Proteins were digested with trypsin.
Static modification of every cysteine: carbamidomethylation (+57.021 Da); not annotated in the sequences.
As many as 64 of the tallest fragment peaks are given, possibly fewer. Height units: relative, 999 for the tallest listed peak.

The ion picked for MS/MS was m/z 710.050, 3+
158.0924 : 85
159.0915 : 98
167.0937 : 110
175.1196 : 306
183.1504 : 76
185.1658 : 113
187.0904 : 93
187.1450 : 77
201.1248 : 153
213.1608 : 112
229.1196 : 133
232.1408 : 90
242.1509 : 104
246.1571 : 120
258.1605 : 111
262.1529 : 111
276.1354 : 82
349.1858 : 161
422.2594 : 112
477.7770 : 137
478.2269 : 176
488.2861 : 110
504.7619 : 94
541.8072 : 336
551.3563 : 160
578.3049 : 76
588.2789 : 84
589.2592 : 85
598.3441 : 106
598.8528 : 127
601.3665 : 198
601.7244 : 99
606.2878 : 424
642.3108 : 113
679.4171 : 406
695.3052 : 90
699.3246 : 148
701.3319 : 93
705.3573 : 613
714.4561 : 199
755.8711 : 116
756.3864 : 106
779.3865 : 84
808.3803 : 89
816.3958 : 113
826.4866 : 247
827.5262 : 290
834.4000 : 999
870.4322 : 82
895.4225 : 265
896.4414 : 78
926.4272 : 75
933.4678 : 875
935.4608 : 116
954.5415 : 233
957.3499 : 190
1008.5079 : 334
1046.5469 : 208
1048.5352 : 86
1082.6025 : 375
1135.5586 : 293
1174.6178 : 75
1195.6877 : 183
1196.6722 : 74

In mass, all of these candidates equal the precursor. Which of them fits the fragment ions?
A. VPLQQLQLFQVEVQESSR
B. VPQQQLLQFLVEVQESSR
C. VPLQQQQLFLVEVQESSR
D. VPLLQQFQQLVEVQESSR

(D)
The number of matched b and y ions is 10 for A, 11 for B, 11 for C and 16 for D.

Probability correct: 0.98
Identified fragments: 175.1196 = y1 | 262.1529 = y2 | 349.1858 = y3 | 478.2269 = y4 | 606.2878 = y5 | 705.3573 = y6 | 834.4000 = y7 | 933.4678 = y8 | 1046.5469 = y9 | 1174.6178 = y10 | 551.3563 = b5 | 679.4171 = b6 | 826.4866 = b7 | 954.5415 = b8 | 1082.6025 = b9 | 1195.6877 = b10 | 158.0924 = y1-NH3 | 588.2789 = y5-H2O | 589.2592 = y5-NH3 | 816.3958 = y7-H2O | 185.1658 = int. LV-CO | 201.1248 = int. VE-CO | 213.1608 = int. LV | 229.1196 = int. VE | 242.1509 = int. LQ | 276.1354 = int. QF